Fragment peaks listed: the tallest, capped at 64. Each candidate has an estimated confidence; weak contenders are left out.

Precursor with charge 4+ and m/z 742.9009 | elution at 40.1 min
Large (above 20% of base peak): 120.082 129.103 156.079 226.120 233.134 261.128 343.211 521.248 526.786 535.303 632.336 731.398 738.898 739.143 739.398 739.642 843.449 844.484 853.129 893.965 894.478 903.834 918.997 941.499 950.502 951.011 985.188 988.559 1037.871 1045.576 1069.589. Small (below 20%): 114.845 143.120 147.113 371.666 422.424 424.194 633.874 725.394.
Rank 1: M[+15.9949]LYLDKVNPADRPGVTIPQLVDDLAAK
Confidence: 0.90
Other possibilities: none in contention
PTMs: oxidation on M1; Elemental formula: C132H218N34O41S; Calculated mass: 2967.5739 Da; Error: +0.2 ppm; Intensity explained: 50%; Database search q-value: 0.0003; Observed mass: 2967.574 Da; Order not fixed by the main ion series: M1-L2, L4-V7, P9-V15, P18-Q19, D22-A26
Fragment assignments:
129.10,y1-H2O+
147.11,y1+
226.12,PQ internal
233.13,a2+
261.13,b2+
424.19,b3+
526.79,y10-NH3++
535.30,y10++
632.34,y6+
731.40,y7+
843.45,b15++
844.48,y8+
893.97,b16++
941.50,b26+++
950.50,b17++
951.01,b17++ 13C
988.56,y19++
1045.58,y20++
1069.59,y10+

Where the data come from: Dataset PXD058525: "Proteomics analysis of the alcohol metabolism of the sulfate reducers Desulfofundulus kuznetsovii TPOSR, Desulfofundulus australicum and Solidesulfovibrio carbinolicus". Experimental condition: material: cells; genotype: wild type; treatment: electron donor: methanol; dose: 20 mM; medium: sulfate basal medium with cobalt and vitamin B12; time: mid-exponential phase. The peptides come from proteins digested with trypsin. The spectra come from Orbitrap Exploris 480, and fragmentation was by HCD.